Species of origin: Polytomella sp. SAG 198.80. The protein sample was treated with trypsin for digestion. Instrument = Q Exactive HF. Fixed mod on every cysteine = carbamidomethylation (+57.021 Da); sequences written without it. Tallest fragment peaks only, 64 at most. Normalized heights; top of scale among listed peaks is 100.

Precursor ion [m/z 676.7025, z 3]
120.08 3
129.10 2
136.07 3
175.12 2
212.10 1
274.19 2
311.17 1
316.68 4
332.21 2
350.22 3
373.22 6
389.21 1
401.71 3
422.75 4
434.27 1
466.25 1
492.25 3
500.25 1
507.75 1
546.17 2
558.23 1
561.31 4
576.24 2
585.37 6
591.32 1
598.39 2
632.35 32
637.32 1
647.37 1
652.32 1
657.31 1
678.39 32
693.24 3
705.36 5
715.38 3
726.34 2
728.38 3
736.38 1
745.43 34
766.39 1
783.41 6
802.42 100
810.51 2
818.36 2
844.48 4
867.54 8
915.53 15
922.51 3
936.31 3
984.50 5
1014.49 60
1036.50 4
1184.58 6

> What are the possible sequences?
HIVPNALVAVPDPNVSVMR, firm, 99%

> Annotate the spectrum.
- 175.12: y1
- 212.10: internal PN
- 311.17: internal VPN
- 316.68: b6 2+
- 332.21: b3-H2O
- 350.22: b3
- 373.22: b7 2+
- 401.71: y7 2+
- 422.75: b8 2+
- 492.25: y4
- 507.75: y9 2+
- 561.31: b5
- 591.32: y5
- 632.35: b6
- 705.36: y6
- 745.43: b7
- 802.42: y7
- 915.53: b9
- 1014.49: y9

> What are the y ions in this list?
y1, y4, y5, y6, y7 and y9.

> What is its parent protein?
Phosphoribosylaminoimidazole-succinocarboxamide synthase, chloroplastic (PPAR00522_LOCUS7630, A0A7S0UT39, Polytomella parva), residues 123 to 141.